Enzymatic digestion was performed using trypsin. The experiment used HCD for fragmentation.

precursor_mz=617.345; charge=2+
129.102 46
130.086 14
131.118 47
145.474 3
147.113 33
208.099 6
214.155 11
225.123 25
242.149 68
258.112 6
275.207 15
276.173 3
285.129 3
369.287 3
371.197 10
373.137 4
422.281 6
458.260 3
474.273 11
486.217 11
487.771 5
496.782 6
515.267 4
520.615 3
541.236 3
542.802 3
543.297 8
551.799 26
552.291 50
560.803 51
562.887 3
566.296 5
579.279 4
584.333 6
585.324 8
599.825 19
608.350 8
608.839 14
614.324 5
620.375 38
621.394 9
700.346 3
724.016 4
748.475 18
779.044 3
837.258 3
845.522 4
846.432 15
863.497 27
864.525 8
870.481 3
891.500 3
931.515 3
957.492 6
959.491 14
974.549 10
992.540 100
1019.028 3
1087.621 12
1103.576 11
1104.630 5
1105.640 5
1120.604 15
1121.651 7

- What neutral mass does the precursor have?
  1232.675 Da [(m/z − 1.00728) × 2].

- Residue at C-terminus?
  Lysine [K].

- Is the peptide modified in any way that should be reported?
  Nope.

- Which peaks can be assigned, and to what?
  y1 +K = 147.11; y2 +K = 275.21; y3 +F = 422.28; y5 +PT = 620.38; y6 +K = 748.48; y7 +D = 863.50; y8 +E = 992.54; y8 2+ = 496.78; y9 +Q = 1120.60; y9 2+ = 560.80; b2 +LQ = 242.15; b3 +E = 371.20; b4 +D = 486.22; b5 +K = 614.32; b8 +PTF = 959.49; y1-H2O = 129.10; y1-NH3 = 130.09; y8-H2O = 974.55; y8-H2O 2+ = 487.77; y9-NH3 = 1103.58; y9-H2O 2+ = 551.80; y9-NH3 2+ = 552.29; b2-NH3 = 225.12; a2 = 214.16; precursor-H2O 2+ = 608.35; precursor-NH3 2+ = 608.84; int(FK) = 276.17; int(QED) = 373.14; int(KPTF) = 474.27

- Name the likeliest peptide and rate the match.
  LQEDKPTFKK
ID confidence: secure

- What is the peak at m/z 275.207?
  m/z 275.207 is labelled y2, which refers to the last 2 residues (KK), charge 1+.